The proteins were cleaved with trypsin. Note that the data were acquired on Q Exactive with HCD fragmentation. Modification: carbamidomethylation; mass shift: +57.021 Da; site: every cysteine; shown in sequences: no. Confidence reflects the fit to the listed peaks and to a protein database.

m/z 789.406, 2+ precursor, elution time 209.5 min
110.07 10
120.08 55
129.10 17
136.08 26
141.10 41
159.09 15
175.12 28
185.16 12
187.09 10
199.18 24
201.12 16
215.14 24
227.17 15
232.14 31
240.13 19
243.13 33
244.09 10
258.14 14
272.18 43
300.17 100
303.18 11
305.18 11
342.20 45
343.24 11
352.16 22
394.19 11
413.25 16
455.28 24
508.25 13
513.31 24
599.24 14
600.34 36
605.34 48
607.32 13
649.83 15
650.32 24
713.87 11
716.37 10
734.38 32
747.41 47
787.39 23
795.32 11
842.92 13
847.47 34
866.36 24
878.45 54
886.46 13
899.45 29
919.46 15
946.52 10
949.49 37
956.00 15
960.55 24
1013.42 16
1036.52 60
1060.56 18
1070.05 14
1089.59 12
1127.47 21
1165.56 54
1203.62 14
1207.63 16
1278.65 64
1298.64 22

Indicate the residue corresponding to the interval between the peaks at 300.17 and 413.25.
They sit 113.08 apart, and that matches leucine or isoleucine (L/I) (residue mass 113.08).

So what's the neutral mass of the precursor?
Neutral mass = 2 × (m/z − 1.00728) = 1576.797 Da.

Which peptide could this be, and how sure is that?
{"IWLESAMFSPAAVR": "99%"}

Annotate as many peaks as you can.
120.08: immonium F | 159.09: immonium W | 175.12: y1 | 240.13: internal-PAA | 272.18: a2 | 300.17: b2 | 413.25: b3 | 513.31: y5 | 600.34: y6 | 747.41: y7 | 878.45: y8 | 949.49: y9 | 1036.52: y10 | 1165.56: y11 | 1278.65: y12
Probably co-isolated: LLDLLLEEKPDSIVHFAEQR [z=3] - 227.17: b2 | 303.18: y2 | 342.20: b3 | 455.28: b4 | 650.32: y5 | 1298.64: y11